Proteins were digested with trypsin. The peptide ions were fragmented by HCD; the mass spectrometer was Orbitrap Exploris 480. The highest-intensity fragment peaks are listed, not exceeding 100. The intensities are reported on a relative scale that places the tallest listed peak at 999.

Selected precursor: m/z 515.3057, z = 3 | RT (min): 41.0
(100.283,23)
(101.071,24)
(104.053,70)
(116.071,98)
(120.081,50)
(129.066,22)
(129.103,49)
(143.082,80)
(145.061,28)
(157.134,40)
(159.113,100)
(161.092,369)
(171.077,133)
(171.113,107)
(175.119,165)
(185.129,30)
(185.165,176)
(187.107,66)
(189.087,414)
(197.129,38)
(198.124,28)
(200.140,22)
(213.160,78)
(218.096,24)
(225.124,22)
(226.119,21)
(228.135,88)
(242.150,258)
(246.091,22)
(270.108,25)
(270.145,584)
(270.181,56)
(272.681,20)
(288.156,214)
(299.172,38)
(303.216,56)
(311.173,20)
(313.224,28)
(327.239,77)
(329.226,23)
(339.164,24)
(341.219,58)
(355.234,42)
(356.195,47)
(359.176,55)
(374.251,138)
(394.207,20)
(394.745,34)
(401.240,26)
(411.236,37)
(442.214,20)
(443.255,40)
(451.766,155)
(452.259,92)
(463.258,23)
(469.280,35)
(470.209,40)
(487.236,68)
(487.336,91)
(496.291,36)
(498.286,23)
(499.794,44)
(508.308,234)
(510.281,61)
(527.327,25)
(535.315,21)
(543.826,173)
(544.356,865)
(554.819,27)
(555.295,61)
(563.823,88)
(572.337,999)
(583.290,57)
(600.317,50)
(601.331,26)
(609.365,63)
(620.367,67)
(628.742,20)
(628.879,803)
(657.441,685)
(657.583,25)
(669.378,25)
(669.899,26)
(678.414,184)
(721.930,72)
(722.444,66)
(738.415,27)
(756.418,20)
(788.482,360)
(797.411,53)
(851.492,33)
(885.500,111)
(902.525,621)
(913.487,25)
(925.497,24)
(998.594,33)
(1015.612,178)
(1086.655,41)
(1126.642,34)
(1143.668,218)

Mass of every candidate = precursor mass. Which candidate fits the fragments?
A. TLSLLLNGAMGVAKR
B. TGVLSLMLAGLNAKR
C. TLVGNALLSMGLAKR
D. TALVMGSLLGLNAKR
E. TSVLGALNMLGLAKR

Answer: E, TSVLGALNMLGLAKR.

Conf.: 99%
Peak labels: 572.337 y11 2+, 544.356 y5, 628.879 y12 2+, 657.441 y6, 902.525 y8, 270.145 b3-H2O, 189.087 b2, 161.092 a2, 788.482 y7, 242.150 internal LGA, 508.308 y9 2+, 1143.668 y11, 288.156 b3, 678.414 y13 2+, 1015.612 y9, 185.165 internal VL-CO, 543.826 y10 2+, 175.119 y1, 451.766 y8 2+, 374.251 y3, 171.077 b2-H2O, 885.500 y8-NH3, 171.113 internal LG, 159.113 internal SV-CO, 487.336 y4, 228.135 internal LN, 563.823 y11-NH3 2+, 213.160 internal VL, 721.930 y14 2+, 104.053 imm M, 620.367 y12-NH3 2+, 187.107 internal SV, 341.219 internal VLGA, 270.181 internal VLG, 303.216 y2, 359.176 internal LNM, 356.195 internal GALN, 499.794 y9-NH3 2+, 355.234 internal LGAL, 1086.655 y10, 157.134 internal AL-CO, 443.255 y8-NH3 2+, 299.172 internal ALN, 394.745 y7 2+, 1126.642 y11-NH3, 185.129 internal AL, 313.224 internal LAK, 738.415 b8-H2O, 669.899 y13-NH3 2+, 401.240 b4, 527.327 y5-NH3, 218.096 internal NM-CO, 101.071 internal GA-CO, 329.226 y6 2+, 129.066 internal GA, 246.091 internal NM, 200.140 internal AK, 535.315 y10-NH3 2+, 272.681 y5 2+, 756.418 b8